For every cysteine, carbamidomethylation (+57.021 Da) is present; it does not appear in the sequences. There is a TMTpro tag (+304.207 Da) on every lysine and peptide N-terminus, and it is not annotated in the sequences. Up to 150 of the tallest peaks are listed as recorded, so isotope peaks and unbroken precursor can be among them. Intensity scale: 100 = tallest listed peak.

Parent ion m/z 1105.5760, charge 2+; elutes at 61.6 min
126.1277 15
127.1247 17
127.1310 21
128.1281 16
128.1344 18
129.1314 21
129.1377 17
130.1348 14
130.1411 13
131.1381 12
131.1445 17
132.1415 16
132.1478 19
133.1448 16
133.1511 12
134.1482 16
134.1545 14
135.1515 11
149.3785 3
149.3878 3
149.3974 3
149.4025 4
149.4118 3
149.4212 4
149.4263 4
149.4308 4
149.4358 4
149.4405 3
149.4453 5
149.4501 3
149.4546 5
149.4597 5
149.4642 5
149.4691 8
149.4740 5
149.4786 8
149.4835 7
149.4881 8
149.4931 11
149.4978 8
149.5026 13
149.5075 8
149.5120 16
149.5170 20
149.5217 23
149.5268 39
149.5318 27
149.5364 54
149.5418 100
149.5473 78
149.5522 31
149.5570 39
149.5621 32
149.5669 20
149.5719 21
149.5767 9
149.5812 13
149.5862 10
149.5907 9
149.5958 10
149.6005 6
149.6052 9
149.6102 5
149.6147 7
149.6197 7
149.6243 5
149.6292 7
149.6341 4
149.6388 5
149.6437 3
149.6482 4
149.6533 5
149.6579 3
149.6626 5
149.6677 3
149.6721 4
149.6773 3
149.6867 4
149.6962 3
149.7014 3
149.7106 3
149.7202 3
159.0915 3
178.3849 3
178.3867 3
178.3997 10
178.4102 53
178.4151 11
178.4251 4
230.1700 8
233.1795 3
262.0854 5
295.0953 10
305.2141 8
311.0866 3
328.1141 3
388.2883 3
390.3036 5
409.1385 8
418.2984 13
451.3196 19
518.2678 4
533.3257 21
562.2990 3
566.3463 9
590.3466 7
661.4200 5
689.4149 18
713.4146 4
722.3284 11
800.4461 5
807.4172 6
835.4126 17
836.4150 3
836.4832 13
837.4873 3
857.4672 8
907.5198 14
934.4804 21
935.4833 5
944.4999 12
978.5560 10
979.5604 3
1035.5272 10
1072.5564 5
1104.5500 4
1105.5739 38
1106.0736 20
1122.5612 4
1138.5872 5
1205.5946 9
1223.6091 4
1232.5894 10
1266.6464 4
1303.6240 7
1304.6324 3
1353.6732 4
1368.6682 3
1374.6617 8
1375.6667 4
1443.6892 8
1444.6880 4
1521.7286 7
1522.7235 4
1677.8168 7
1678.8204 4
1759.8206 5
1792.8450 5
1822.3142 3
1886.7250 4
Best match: IDGVFAACQSGSFDK
Probability: 99%
Mods: only the fixed ones
Calculated monoisotopic mass: 2209.1334 Da
Bond coverage: 14 of 14
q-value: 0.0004
Protein: Replication factor C subunit 4 (RFC4, P35249)
Position in protein: 274-288
Neutral mass: 2209.137 Da
Fragment annotation: tag reporter 126.1277, tag reporter 127.1247, tag reporter 127.1310, tag reporter 128.1281, tag reporter 128.1344, tag reporter 129.1314, tag reporter 129.1377, tag reporter 130.1348, tag reporter 130.1411, tag reporter 131.1381, tag reporter 131.1445, tag reporter 132.1415, tag reporter 132.1478, tag reporter 133.1448, tag reporter 133.1511, tag reporter 134.1482, tag reporter 134.1545, tag reporter 135.1515, whole tag 305.2141, a1 390.3036, b1 418.2984, y1 451.3196, b2 533.3257, y2 566.3463, b3 590.3466, a4 661.4200, b4 689.4149, y3 713.4146, y4 800.4461, b5 836.4832, b5 M+1 837.4873, y5 857.4672, b6 907.5198, y6 944.4999, b7 978.5560, b7 M+1 979.5604, y7 1072.5564, p++ 1105.5739, p++ M+1 1106.0736, b8 1138.5872, y8 1232.5894, b9 1266.6464, y9 1303.6240, y9 M+1 1304.6324, b10 1353.6732, y10 1374.6617, y10 M+1 1375.6667, y11 1521.7286, y11 M+1 1522.7235, y13 1677.8168, y13 M+1 1678.8204, b14 1759.8206, y14 1792.8450

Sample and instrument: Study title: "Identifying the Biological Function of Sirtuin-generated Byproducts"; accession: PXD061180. The sample is from Homo sapiens. Recorded for this sample: strain: HCT116; material: cell lysate; extract: soluble fraction after 48-58 °C heat gradient; multiplexed treatments: water control, O-acetyl-ADP-ribose, ADP-ribose, nicotinamide, NAD, AMP (1 mM each). The peptides come from proteins digested with trypsin. Fragmentation by HCD; spectra measured on Orbitrap Fusion Lumos.